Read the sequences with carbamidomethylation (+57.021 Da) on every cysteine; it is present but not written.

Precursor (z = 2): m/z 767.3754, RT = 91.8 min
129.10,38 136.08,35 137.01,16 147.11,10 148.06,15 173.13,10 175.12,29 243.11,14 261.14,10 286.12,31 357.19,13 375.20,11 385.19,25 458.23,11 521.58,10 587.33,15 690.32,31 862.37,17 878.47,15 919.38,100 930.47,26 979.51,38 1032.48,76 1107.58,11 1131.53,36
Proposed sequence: MATVVLGGDTMGPER
Probability: 99%
Mods: none | Formula: C63H108N18O22S2 | Explained intensity: 55% | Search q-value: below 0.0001 | Precursor neutral mass: 1532.736 Da | Residues whose order the peaks leave open: M1-V4, G8-D9, T10-M11, G12-E14
Fragment ions:
175.12  y_1
286.12  b_3-H2O
385.19  b_4-H2O
458.23  y_4
690.32  y_6
862.37  y_8
919.38  y_9
1032.48  y_10
1131.53  y_11

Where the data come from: Species listed for the study: Macaca mulatta and Rattus norvegicus. Conditions of this sample: material: dorsolateral prefrontal cortex; time: 7 years of age; age group: young; extract: heat-stable fraction, total lysate (unenriched). Digestion protease: trypsin. For these measurements the instrument was Q Exactive.